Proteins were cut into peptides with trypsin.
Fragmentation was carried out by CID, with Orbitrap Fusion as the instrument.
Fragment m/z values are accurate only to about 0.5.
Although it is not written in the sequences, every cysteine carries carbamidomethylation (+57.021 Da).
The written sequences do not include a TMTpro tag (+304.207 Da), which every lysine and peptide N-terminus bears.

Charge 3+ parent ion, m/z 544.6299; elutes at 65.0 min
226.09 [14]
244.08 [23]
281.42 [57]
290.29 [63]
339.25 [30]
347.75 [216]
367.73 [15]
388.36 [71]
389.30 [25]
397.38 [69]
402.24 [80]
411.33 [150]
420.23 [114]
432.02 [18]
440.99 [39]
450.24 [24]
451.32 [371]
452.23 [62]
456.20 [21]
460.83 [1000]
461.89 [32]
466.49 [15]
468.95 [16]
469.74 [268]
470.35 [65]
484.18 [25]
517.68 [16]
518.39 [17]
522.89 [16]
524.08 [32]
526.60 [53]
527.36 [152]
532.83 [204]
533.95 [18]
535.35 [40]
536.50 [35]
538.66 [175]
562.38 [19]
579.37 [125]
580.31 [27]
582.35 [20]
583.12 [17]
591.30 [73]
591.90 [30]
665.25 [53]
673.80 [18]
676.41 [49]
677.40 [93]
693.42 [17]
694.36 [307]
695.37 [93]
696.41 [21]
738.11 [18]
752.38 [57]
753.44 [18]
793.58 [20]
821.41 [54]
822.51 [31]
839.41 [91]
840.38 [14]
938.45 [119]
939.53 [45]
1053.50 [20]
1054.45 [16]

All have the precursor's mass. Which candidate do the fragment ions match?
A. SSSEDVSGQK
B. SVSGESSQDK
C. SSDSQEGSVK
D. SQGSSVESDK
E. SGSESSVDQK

E, SGSESSVDQK.

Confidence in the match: confident
Peak labels:
451.32 → y1
579.37 → y2
290.29 → y2++
694.36 → y3
347.75 → y3++
793.58 → y4
397.38 → y4++
440.99 → y5++
484.18 → y6++
665.25 → b4
752.38 → b5
839.41 → b6
420.23 → b6++
938.45 → b7
469.74 → b7++
1053.50 → b8
527.36 → b8++
591.30 → b9++
676.41 → y3-H2O
677.40 → y3-NH3
821.41 → b6-H2O
411.33 → b6-H2O++
460.83 → b7-H2O++
538.66 → precursor-H2O+++
452.23 → y1 isotope
580.31 → y2 isotope
695.37 → y3 isotope
753.44 → b5 isotope
822.51 → b6-H2O isotope
840.38 → b6 isotope
939.53 → b7 isotope
1054.45 → b8 isotope